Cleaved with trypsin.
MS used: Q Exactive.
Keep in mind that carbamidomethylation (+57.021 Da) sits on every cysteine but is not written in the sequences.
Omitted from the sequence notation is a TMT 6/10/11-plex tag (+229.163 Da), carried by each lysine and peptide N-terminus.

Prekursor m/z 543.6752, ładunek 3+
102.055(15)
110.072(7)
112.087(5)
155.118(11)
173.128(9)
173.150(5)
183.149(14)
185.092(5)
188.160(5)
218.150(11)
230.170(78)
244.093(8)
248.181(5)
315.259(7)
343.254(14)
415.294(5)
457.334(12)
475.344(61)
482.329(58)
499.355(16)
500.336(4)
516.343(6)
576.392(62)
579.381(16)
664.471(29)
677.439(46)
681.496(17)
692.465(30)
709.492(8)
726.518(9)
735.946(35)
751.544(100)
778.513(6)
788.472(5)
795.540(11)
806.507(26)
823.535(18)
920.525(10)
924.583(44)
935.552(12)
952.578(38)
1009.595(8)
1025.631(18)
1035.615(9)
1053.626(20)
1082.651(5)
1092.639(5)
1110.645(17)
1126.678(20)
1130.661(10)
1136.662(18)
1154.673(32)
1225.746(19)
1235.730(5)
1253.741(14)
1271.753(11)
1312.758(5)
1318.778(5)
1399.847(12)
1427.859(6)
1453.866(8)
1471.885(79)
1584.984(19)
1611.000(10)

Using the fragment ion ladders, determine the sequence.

Precursor neutral mass is 1628.004 Da (m/z 543.6752, charge state 3+).

y ions: C-terminus first, starting mass water plus a proton (19.018):
y2 475.344: +456.326 = a gap (could be K(+229.16) + V, in either order)
y3 576.392: +101.048 = T
y4 677.439: +101.047 = T
y6 920.525: +243.086 = a gap (could be D + Q, or E + N, or G + W, in either order)
y8 1130.661: +210.136 = a gap (could be L/I + P, in either order)
Intact peptide (MH+) less the final y ion: 498.35 = a gap (could be L/I + R, after taking off the terminal +229.16, in either order)

b series, N-terminal end first, starting from the mass of a proton (1.007):
b1 343.254: +342.247 = L/I with the terminal +229.16
b2 499.355: +156.101 = R
b4 709.492: +210.137 = a gap (could be L/I + P, in either order)
b5 823.535: +114.043 = N
b6 952.578: +129.043 = E
b7 1053.626: +101.048 = T
b8 1154.673: +101.047 = T
b9 1253.741: +99.068 = V
From the final b ion to the whole peptide (MH+ minus water): 357.26 = K(+229.16)

Putting the steps together: LR<gap 210.137>NETTVK. This is not a full sequence. L is written for L/I.

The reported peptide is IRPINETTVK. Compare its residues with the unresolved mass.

Gap 210.137 -> PI (210.137)
The whole peptide comes to 1628.003 Da, against 1628.004 measured.

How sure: almost certain, 99%
Fragment ions:
imm E 102.055
imm R-NH3 112.087
whole tag 230.170
NE internal 244.093
a1 315.259
b1 343.254
y2-H2O 457.334
y2 475.344
b2-NH3 482.329
b2 499.355
y3 576.392
b3-NH3 579.381
y4 677.439
a4 681.496
b4-NH3 692.465
b4 709.492
y5-H2O 788.472
a5 795.540
b5-NH3 806.507
b5 823.535
y6 920.525
a6 924.583
b6-NH3 935.552
b6 952.578
a7 1025.631
b7-H2O 1035.615
b7 1053.626
a8 1126.678
y8 1130.661
b8-H2O 1136.662
b8 1154.673
a9 1225.746
b9-H2O 1235.730
b9 1253.741